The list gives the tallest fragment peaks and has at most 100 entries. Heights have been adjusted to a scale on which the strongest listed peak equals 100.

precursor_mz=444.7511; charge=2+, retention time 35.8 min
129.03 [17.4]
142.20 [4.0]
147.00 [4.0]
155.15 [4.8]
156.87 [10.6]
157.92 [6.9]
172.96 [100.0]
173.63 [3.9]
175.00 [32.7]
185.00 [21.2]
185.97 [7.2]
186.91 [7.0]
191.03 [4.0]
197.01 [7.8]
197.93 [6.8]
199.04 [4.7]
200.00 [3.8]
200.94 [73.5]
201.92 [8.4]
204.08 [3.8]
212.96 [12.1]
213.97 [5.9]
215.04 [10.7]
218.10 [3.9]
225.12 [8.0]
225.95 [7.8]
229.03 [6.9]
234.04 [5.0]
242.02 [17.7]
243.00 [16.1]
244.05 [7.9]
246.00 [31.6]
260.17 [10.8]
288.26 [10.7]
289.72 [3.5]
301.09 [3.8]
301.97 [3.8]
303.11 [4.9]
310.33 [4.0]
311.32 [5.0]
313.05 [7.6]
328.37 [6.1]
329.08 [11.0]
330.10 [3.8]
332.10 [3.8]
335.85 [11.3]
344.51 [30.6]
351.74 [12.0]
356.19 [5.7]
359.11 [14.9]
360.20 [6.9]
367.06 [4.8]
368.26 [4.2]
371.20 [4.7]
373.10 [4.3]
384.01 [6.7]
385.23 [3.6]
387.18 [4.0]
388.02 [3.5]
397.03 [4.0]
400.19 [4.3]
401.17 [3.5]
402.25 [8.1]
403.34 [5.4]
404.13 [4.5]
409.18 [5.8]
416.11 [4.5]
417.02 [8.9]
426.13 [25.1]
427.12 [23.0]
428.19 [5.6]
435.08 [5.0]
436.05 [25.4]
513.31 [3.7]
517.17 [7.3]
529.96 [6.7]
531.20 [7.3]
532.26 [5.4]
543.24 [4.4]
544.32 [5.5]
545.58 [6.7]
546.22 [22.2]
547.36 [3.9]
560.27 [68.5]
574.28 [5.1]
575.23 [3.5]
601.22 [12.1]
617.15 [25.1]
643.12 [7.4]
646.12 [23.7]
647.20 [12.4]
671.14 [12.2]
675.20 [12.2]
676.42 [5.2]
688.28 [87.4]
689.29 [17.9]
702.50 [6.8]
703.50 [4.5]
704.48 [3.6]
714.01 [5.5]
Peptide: SLQNSLAR
ID confidence: 95%
Other possibilities: none in contention
Mods: none; Monoisotopic mass: 887.4825 Da; Cleavages seen: 5 of 7; Taxon: Escherichia coli; Observed mass: 887.488 Da; Order not fixed by the main ion series: S1-L2, N4-S5
Peak identities:
175.00  y1 +R
246.00  y2 +A
359.11  y3 +L
560.27  y5 +NS
688.28  y6 +Q
344.51  y6 2+
200.94  b2 +SL
329.08  b3 +Q
229.03  y2-NH3
426.13  b4-NH3
172.96  a2
301.09  a3
689.29  y6 isotope

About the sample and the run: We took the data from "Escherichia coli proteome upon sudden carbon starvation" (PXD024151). Sample source (organism): Escherichia coli. The sample: material: cells. Digestion: trypsin. Measured on LTQ Orbitrap Elite (CID). Fragments were measured at unit resolution, so match them within 0.5 m/z.